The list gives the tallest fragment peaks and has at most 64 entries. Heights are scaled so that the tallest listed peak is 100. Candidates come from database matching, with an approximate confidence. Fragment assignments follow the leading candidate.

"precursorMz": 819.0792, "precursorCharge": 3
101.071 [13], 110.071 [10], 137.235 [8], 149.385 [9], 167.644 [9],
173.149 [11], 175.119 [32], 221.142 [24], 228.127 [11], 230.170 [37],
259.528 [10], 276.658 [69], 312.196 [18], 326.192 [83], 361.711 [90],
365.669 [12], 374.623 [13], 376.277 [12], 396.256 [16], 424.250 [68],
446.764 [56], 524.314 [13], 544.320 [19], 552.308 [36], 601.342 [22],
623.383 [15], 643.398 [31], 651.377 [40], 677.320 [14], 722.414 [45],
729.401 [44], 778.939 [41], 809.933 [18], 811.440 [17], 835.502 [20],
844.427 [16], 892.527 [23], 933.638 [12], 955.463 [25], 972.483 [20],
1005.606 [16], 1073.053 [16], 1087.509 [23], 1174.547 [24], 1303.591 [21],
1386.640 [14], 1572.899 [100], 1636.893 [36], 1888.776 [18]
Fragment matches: 175.119 is y1+; 544.320 is y4+; 601.342 is y5+; 729.401 is y6+; 844.427 is y7+; 972.483 is y8+; 1087.509 is y9+; 1174.547 is y10+; 1303.591 is y11+; 424.250 is b2+; 552.308 is b3+; 276.658 is b3++; 651.377 is b4+; 326.192 is b4++; 722.414 is b5+; 361.711 is b5++; 835.502 is b6+; 892.527 is b7+; 446.764 is b7++; 1005.606 is b8+; 955.463 is y8-NH3+; 396.256 is a2+; 524.314 is a3+; 623.383 is a4+; 101.071 is imm. Q; 110.071 is imm. H; 230.170 is cleaved tag
Ranked matches:
1. (tmt)-GHQVALGLM(ox)ESDQDQGQQLR | firm
Modified residues: a TMT 6/10/11-plex tag on the N-terminus and oxidation on M9 | Chemical formula: C98[13C]4H168N31[15N]O36S | Mass error: +1.4 ppm | Intensity explained: 66% | Cleavages seen: 16 of 19 | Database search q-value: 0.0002 | Source protein: Secernin-2 (SCRN2, A0A8C0LZ86) | Position in protein: 369-388 | Taxon: Canis lupus | Observed mass: 2454.216 Da

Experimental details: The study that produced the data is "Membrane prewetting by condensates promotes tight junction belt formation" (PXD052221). The biological source of the sample is Canis lupus familiaris. Protein digestion was performed with trypsin. Instrument = Orbitrap Fusion Lumos.